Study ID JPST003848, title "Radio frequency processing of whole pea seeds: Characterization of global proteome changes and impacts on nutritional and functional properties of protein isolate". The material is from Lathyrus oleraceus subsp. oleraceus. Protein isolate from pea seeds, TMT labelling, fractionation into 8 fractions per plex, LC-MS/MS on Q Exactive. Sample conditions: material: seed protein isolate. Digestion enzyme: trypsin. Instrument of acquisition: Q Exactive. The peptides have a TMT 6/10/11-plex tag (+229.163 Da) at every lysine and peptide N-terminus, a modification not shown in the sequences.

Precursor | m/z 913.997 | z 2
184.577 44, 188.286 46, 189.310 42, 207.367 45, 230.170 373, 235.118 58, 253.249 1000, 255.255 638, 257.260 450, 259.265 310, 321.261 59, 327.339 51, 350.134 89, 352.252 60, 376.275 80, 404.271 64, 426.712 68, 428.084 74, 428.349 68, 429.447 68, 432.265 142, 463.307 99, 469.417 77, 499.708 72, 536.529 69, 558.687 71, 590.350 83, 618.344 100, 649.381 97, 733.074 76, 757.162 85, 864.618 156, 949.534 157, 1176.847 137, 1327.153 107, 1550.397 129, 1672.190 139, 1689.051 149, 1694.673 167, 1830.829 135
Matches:
1) TTWPYGSGVWSK, fairly confident
Modifications: only the fixed ones
Theoretical neutral mass: 1825.9769 Da
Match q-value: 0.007
Measured neutral mass: 1825.979 Da
Residues the ladder does not order: T1-T2, P4-Y5, G6-V9
What each peak is:
ion	m/z
whole tag	230.170
y_7+	949.534
b_2+	432.265
b_3+	618.344
y_2+	463.307
y_3+	649.381
a_3+	590.350
y_1+	376.275
a_2+	404.271